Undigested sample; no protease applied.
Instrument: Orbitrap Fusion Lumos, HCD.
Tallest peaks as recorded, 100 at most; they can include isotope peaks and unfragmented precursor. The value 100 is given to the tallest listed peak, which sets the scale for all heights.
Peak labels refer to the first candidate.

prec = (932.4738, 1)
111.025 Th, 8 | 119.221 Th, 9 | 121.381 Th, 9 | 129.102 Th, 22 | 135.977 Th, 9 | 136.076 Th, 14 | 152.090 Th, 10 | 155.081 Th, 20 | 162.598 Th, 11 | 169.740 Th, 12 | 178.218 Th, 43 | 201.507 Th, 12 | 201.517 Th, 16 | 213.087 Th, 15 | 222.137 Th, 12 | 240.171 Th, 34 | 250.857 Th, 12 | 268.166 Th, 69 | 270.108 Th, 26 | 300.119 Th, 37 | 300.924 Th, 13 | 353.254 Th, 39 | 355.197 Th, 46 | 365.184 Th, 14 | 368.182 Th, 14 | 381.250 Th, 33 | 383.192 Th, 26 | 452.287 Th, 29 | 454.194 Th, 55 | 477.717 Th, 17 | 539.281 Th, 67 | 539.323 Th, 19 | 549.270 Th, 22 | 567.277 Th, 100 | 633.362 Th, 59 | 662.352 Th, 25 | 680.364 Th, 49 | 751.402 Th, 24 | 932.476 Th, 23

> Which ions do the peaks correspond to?
136.076  immonium Y
268.166  int. PGI
270.108  int. DPG
300.119  b3
381.250  int. PGIL
383.192  int. DPGI
452.287  int. PGILA
454.194  b5
539.281  a6
549.270  b6-H2O
567.277  b6
633.362  y6
662.352  b7-H2O
680.364  b7
751.402  b8
932.476  precursor

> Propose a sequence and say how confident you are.
SPDPGILAY, probability 0.99

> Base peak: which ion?
The peak at m/z 567.277 comes from b6, that is, the first 6 residues (SPDPGI), charge 1+.

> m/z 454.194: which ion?
The signal at m/z 454.194 corresponds to b5, namely the first 5 residues (SPDPG), charge 1+.